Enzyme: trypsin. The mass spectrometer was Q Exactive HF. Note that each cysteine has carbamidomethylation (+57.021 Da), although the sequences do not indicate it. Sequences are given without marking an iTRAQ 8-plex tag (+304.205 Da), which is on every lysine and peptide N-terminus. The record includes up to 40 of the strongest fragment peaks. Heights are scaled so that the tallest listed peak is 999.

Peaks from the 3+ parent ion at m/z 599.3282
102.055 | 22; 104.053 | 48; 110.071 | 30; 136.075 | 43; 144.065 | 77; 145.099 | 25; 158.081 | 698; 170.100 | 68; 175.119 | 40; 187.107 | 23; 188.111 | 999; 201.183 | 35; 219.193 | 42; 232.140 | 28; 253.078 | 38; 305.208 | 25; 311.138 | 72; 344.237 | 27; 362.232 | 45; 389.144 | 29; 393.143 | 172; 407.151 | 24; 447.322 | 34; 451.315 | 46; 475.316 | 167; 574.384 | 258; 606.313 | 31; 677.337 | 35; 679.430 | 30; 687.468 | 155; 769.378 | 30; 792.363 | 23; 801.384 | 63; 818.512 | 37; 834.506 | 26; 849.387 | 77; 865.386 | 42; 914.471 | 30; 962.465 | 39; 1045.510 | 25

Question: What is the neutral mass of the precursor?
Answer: 1794.963 Da; that is (m/z − 1.00728) times 3.

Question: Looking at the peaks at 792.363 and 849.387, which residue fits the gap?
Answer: A gap of 57.024 fits glycine (G), residue mass 57.021.

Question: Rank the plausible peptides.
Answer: GIVIM[+15.9949]IGDNTVMGR [99%]

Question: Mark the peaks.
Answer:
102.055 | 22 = ?; 104.053 | 48 = immonium M; 110.071 | 30 = ?; 136.075 | 43 = ?; 144.065 | 77 = ?; 145.099 | 25 = ?; 158.081 | 698 = ?; 170.100 | 68 = ?; 175.119 | 40 = y1; 187.107 | 23 = ?; 188.111 | 999 = ?; 201.183 | 35 = ?; 219.193 | 42 = ?; 232.140 | 28 = y2; 253.078 | 38 = ?; 305.208 | 25 = ?; 311.138 | 72 = ?; 344.237 | 27 = ?; 362.232 | 45 = b1; 389.144 | 29 = ?; 393.143 | 172 = ?; 407.151 | 24 = ?; 447.322 | 34 = a2; 451.315 | 46 = ?; 475.316 | 167 = b2; 574.384 | 258 = b3; 606.313 | 31 = ?; 677.337 | 35 = y6; 679.430 | 30 = ?; 687.468 | 155 = b4; 769.378 | 30 = ?; 792.363 | 23 = y7; 801.384 | 63 = ?; 818.512 | 37 = ?; 834.506 | 26 = b5; 849.387 | 77 = y8; 865.386 | 42 = ?; 914.471 | 30 = ?; 962.465 | 39 = y9; 1045.510 | 25 = y10-CH4SO

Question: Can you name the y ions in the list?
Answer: y1, y2, y6, y7, y8 and y9.

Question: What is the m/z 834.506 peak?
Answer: m/z 834.506, ion b5, the first 5 residues (GIVIM), charge 1+.

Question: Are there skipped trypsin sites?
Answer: No site was missed.